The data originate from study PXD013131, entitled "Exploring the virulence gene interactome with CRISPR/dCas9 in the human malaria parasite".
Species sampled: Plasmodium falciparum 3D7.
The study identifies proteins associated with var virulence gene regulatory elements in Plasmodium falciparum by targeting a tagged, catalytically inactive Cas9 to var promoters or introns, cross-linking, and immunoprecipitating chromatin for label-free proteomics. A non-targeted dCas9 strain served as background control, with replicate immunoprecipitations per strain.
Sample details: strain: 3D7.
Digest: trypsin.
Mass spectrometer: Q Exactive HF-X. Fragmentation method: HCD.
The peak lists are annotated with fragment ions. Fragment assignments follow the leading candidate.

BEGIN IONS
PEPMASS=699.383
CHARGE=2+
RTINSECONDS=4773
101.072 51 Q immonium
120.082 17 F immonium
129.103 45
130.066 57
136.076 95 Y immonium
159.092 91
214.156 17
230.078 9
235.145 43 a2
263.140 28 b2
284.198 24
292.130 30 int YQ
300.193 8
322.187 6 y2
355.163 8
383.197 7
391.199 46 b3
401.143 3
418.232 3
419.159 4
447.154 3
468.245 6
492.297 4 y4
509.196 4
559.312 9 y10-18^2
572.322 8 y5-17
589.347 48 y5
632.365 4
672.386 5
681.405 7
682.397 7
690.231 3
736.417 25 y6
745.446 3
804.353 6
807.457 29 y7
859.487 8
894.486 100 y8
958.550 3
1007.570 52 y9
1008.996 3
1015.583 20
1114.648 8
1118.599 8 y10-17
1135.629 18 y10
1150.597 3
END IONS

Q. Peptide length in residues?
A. Residue count: 12.

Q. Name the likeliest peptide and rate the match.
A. VYQISAFPGIFR [firm, 99%]

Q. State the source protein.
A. Uncharacterized protein (PF3D7_0828300, Q8IBB4), residues 461 to 472.

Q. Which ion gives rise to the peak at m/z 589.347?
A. The peak at m/z 589.347 is y5: the last 5 residues (PGIFR), charge 1+.

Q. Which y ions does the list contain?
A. y2, y4, y5, y6, y7, y8, y9 and y10.